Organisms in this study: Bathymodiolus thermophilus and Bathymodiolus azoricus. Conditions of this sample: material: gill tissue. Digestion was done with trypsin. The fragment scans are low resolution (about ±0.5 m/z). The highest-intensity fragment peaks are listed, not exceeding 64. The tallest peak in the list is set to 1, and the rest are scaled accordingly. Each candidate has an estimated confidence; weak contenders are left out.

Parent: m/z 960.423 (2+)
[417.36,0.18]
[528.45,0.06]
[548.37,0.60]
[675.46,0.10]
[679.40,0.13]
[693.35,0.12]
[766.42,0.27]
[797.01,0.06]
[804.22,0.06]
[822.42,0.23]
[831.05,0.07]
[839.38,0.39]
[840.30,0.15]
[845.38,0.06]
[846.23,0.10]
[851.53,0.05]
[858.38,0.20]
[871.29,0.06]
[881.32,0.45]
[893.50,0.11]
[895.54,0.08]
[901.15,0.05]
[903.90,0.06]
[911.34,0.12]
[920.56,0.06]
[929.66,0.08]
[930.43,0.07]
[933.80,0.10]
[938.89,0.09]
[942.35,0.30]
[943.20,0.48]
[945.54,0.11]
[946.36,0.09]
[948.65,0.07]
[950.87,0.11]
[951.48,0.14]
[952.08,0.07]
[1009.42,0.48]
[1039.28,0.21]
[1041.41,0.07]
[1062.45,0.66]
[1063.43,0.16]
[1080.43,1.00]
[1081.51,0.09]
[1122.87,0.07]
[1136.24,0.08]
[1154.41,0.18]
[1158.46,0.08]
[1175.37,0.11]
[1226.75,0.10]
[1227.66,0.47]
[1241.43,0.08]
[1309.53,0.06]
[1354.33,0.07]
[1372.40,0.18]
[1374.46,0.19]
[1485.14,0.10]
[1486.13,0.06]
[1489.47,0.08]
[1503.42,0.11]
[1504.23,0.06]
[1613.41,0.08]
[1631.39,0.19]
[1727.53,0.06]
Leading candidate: LETSDFFAQDSMMQNR (confidence 0.90)
Modifications: none
Calculated monoisotopic mass: 1918.8189 Da
Bonds covered: 13 of 15
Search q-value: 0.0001
Observed mass: 1918.831 Da
Order not fixed by the main ion series: T3-S4, N15-R16
Labelled peaks:
417.36: y3
528.45: b5-18
548.37: y4
675.46: b6-18
679.40: y5
693.35: b6
766.42: y6
822.42: b7-18
839.38: y14^2
881.32: y7
893.50: b8-18
903.90: y15^2
911.34: b8
951.48: precursor-18^2
1009.42: y8
1039.28: b9
1080.43: y9
1081.51: y9 13C
1154.41: b10
1227.66: y10
1241.43: b11
1372.40: b12
1374.46: y11
1489.47: y12
1503.42: b13
1504.23: b13 13C
1631.39: b14
1727.53: b15-18